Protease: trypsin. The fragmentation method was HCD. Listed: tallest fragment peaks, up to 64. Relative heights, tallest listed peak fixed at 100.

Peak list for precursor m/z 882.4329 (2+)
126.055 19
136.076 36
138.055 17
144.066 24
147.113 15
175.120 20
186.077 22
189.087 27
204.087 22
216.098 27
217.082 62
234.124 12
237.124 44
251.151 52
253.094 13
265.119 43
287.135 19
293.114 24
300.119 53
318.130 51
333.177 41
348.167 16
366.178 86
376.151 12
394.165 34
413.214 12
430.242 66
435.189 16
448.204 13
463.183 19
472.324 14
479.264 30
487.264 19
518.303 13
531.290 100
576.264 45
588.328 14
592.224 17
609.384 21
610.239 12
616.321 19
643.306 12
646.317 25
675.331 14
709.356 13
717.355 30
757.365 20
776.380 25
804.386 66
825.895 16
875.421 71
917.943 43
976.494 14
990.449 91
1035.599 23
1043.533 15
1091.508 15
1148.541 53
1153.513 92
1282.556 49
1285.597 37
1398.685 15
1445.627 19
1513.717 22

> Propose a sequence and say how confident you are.
LHDLHGDSITVGADGEK
Conf.: very strong, 99%

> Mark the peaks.
147.113 → y1+ +K
333.177 → y3+ +GE
448.204 → y4+ +D
576.264 → y6+ +GA
675.331 → y7+ +V
776.380 → y8+ +T
976.494 → y10+ +SI
1148.541 → y12+ +GD
1285.597 → y13+ +H
643.306 → y13++
1398.685 → y14+ +L
1513.717 → y15+ +D
757.365 → y15++
825.895 → y16++ +H
251.151 → b2+ +LH
366.178 → b3+ +D
479.264 → b4+ +L
616.321 → b5+ +H
348.167 → b3-H2O+
588.328 → a5+
Apparently also in the isolation window: SETYEYDASADTPASR, 2+, precursor 881.88. Ions: y1+ 175.120, b2+ 217.082, b3+ 318.130, y4+ 430.242, y5+ 531.290, b5+ 610.239, y6+ 646.317, y7+ 717.355, y8+ 804.386, y9+ 875.421, y10+ 990.449, y11+ 1153.513, y12+ 1282.556, y13+ 1445.627